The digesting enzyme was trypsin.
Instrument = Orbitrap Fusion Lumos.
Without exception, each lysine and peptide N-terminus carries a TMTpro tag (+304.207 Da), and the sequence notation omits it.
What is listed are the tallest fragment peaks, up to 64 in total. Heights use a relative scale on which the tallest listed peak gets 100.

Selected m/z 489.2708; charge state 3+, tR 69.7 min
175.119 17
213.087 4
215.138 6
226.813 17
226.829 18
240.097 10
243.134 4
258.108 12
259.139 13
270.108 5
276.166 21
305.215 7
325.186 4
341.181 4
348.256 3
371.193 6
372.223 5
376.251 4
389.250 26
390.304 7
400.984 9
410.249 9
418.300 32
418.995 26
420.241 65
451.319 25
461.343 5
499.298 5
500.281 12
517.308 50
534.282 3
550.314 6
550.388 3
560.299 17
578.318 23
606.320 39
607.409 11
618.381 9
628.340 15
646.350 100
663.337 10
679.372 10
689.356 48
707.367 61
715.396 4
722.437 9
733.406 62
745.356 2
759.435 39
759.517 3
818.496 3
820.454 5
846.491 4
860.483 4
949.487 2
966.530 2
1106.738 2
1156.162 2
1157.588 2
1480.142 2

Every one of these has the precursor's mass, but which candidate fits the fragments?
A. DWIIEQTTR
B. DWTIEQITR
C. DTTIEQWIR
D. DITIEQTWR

Final answer: B, DWTIEQITR. Matched b and y fragment ions: 5 for A, 12 for B, 2 for C and 2 for D.

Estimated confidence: 0.99
Fragment assignments: 175.119: y1, 215.138: internal-TI, 240.097: internal-EQ-H2O, 243.134: internal-IE, 258.108: internal-EQ, 259.139: y2-NH3, 276.166: y2, 305.215: tag ion, 371.193: internal-IEQ, 372.223: y3-NH3, 389.250: y3, 420.241: b1, 499.298: y4-H2O, 500.281: y4-NH3, 517.308: y4, 606.320: b2, 628.340: y5-H2O, 646.350: y5, 679.372: a3, 689.356: b3-H2O, 707.367: b3, 733.406: precursor^2, 759.435: y6, 820.454: b4, 860.483: y7, 949.487: b5